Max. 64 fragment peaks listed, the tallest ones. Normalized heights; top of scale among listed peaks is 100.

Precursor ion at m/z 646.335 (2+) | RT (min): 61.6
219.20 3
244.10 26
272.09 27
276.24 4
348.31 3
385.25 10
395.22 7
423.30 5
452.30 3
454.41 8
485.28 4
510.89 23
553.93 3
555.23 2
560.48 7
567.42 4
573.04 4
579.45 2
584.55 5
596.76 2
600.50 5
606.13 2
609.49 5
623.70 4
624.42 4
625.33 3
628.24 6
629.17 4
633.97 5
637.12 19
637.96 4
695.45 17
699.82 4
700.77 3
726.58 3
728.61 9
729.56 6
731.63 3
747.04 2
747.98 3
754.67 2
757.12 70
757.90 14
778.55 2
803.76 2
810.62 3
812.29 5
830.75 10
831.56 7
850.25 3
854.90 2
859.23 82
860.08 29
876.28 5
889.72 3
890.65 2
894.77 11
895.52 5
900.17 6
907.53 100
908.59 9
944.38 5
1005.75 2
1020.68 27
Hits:
1. (cam)-DVLPDPIHNSK (toss-up)
2. D(cam)VLPDPIHNSK (long shot)
Neutral mass: 1290.655 Da
Fragment ions, assuming the first: 485.28 (y(4)), 695.45 (y(6)), 907.53 (y(8)), 1020.68 (y(9)), 510.89 (y(9)²⁺), 272.09 (b(2)), 385.25 (b(3)), 579.45 (b(5)-H2O), 244.10 (a(2)), 454.41 (a(4) or y(8)²⁺), 908.59 (y(8) 13C)

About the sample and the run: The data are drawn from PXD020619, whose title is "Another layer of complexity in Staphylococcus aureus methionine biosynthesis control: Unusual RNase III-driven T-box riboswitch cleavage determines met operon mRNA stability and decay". Organism of origin: Staphylococcus aureus subsp. aureus str. Newman. Sample details: strain: Newman; material: cells; medium: chemically defined medium without methionine; treatment: methionine addition after methionine deprivation; dose: 10 mM methionine; time: 60 min after methionine addition; method: Orbitrap Elite, label-free. Protein digestion was performed with trypsin. Precursor fragmentation: CID. Fragments were measured at unit resolution, so match them within 0.5 m/z.